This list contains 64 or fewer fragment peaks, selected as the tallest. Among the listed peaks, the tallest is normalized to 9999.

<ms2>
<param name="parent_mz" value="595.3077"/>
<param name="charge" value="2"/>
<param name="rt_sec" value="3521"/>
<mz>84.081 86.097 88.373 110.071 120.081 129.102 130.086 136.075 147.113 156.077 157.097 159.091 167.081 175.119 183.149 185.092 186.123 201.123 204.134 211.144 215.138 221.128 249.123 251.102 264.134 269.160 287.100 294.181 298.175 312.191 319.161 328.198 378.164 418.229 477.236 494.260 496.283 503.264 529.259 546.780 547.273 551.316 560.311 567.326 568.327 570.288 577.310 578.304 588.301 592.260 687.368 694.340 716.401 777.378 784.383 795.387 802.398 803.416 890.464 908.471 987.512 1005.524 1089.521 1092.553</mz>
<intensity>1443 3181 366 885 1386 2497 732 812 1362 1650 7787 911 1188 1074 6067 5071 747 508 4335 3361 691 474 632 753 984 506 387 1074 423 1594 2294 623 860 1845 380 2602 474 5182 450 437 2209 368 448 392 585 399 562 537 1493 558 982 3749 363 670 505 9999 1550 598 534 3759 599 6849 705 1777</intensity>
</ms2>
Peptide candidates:
* PSPLTFEVDGK, confident, 99%
Theoretical neutral mass: 1188.6027 Da
Matched intensity: 85%
Backbone bonds with an ion: 10 of 10
Neutral mass: 1188.601 Da
Order not shown by the fragments: none
Explained peaks: 84.081 (imm(K-NH3)), 86.097 (imm(L/I)), 120.081 (imm(F)), 129.102 (y1-H2O+), 130.086 (y1-NH3+), 147.113 (y1+), 157.097 (a2+), 167.081 (b2-H2O+), 183.149 (int(PL-CO)), 185.092 (b2+), 186.123 (y2-H2O+), 204.134 (y2+), 211.144 (int(PL)), 215.138 (int(LT)), 221.128 (int(TF-CO)), 249.123 (int(TF)), 264.134 (b3-H2O+), 294.181 (int(PLT-H2O)), 298.175 (int(SPL)), 312.191 (int(PLT)), 319.161 (y3+), 378.164 (int(TFE)), 418.229 (y4+), 477.236 (int(TFEV)), 494.260 (y9-H2O++), 503.264 (y9++), 529.259 (y5-H2O+), 546.780 (y10++), 547.273 (y5+), 588.301 (int(PLTFE)), 687.368 (int(PLTFEV)), 694.340 (y6+), 777.378 (y7-H2O+), 795.387 (y7+), 890.464 (y8-H2O+), 908.471 (y8+), 987.512 (y9-H2O+), 1005.524 (y9+), 1092.553 (y10+)

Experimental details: The sample analysed here came from Segatella baroniae B14. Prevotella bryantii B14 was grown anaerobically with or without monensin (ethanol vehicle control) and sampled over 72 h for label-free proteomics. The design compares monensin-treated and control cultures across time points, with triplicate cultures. Sample details: strain: B14; material: cells; medium: M2-B. Digestion was done with trypsin. Tandem mass spectra were obtained on Q Exactive HF by means of HCD fragmentation.